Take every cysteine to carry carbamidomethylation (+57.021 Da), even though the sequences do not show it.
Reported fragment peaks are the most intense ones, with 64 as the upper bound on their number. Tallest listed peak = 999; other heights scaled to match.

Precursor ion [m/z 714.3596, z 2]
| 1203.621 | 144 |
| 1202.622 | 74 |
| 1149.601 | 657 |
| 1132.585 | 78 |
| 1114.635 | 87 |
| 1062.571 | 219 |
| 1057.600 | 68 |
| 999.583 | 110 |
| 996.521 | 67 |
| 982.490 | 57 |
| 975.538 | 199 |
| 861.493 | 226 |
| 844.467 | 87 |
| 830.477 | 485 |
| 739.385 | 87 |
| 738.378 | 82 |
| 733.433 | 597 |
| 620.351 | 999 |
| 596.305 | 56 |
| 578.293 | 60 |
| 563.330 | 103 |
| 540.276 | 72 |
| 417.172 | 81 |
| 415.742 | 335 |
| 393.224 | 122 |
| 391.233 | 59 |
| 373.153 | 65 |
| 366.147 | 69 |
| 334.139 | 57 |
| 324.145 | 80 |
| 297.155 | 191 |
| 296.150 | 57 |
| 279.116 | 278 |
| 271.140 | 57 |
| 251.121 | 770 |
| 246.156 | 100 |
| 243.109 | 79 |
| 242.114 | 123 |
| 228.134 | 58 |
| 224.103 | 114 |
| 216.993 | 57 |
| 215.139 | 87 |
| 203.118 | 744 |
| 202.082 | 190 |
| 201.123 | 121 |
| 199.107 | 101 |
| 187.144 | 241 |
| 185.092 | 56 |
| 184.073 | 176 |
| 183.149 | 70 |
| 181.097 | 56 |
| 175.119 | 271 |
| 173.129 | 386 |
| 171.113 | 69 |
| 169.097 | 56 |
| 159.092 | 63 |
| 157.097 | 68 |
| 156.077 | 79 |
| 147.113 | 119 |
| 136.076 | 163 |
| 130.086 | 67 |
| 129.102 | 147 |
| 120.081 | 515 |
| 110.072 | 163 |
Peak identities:
mz,ion
175.119,y1
246.156,y2
393.224,y3
563.330,y5
620.351,y6
733.433,y7
861.493,y8
975.538,y9
1062.571,y10
1149.601,y11
279.116,b2
366.147,b3
844.467,y8-NH3
251.121,a2
171.113,internal IG
184.073,internal SN-H2O
202.082,internal SN
228.134,internal IGG
243.109,internal NQ
417.172,internal SSNQ
120.081,F immonium
Call: FMSSNQIGGLFAR [99%]
Modifications: none
Calculated mass: 1426.7027 Da
Error: +1.3 ppm
Bond coverage: 10 of 12
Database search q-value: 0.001
Protein: Translation elongation factor EF-1 gamma (A0A0F7SRQ0)
Measured neutral mass: 1426.705 Da

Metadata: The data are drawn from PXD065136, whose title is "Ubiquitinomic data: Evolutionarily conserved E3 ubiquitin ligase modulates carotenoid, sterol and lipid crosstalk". The sample was obtained from Phaffia rhodozyma. Sample conditions: strain: CBS 6938; material: cells; time: 12 h culture; extract: K-ε-GG ubiquitin remnant peptide enrichment. Proteolysis was carried out with trypsin. Instrument = Q Exactive HF-X; fragmentation = HCD.